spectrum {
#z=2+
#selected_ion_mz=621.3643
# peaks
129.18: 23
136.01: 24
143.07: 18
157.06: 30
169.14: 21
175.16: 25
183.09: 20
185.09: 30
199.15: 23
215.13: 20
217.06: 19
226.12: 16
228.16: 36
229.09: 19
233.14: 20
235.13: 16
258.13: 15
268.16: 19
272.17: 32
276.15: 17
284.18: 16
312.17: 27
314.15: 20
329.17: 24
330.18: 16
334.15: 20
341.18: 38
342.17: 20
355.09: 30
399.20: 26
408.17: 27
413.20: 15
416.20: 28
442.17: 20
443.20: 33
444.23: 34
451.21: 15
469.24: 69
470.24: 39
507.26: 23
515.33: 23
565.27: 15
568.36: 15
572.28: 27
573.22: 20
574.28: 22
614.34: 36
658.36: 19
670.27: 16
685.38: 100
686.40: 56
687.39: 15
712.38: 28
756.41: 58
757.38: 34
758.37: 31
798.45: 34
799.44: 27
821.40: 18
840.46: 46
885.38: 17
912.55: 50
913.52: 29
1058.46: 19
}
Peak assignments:
157.06,y1-18
175.16,y1
217.06,b2
228.16,y2-18
312.17,b3-18
341.18,y3-18
399.20,y4-17
416.20,y4
444.23,b4
515.33,y5
614.34,y6
685.38,y7
686.40,y7 13C
798.45,y8
912.55,y9
913.52,y9 13C
Putative IDs:
1. DTINIAVVGLAR (prob. 99%)
Mods: none
Calculated mass: 1240.7139 Da
Precursor mass error: +0.1 ppm
Share of listed intensity explained: 34%
Bonds covered: 8 of 11
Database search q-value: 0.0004
Taxon: Trichodesmium erythraeum
Measured neutral mass: 1240.714 Da

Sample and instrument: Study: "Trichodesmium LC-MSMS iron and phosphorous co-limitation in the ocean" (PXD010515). The sample originates from Trichodesmium erythraeum IMS101. The proteins had been digested by trypsin. The instrument used was Orbitrap Fusion. Fragment tolerance: 0.5 m/z.